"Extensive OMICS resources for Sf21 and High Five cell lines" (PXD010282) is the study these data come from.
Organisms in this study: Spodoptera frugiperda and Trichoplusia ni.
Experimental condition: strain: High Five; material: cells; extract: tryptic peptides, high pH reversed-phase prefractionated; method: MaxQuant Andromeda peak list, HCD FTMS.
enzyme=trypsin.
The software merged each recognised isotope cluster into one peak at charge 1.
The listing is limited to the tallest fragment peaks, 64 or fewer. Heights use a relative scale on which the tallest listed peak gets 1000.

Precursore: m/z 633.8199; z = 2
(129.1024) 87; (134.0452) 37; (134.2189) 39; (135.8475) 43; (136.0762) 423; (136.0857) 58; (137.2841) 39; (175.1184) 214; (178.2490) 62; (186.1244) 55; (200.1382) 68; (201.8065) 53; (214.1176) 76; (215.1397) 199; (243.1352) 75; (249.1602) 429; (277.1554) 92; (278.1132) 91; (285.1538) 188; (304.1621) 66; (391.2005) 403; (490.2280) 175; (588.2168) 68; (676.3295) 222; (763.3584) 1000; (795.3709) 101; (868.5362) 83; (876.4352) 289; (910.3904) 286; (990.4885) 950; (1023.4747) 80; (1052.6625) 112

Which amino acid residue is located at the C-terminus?
R, arginine.

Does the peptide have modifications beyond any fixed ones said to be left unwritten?
No, nothing to report.

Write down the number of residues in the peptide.
11 residues long.

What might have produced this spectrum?
LYNLSSVGEER - very high

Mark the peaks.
[(136.0762, "imm. Y"), (175.1184, "y1"), (249.1602, "a2"), (277.1554, "b2"), (278.1132, "int. YN"), (304.1621, "y2"), (391.2005, "b3"), (490.2280, "y4"), (676.3295, "y6"), (763.3584, "y7"), (876.4352, "y8"), (990.4885, "y9")]

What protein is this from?
Chromatin-remodeling ATPase INO80 (LOC113499600, A0A7E5W5J5, Trichoplusia ni), residues 87 to 97.

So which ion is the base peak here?
Ion: y7. m/z: 763.3584. Corresponds to the last 7 residues (SSVGEER), charge 1+.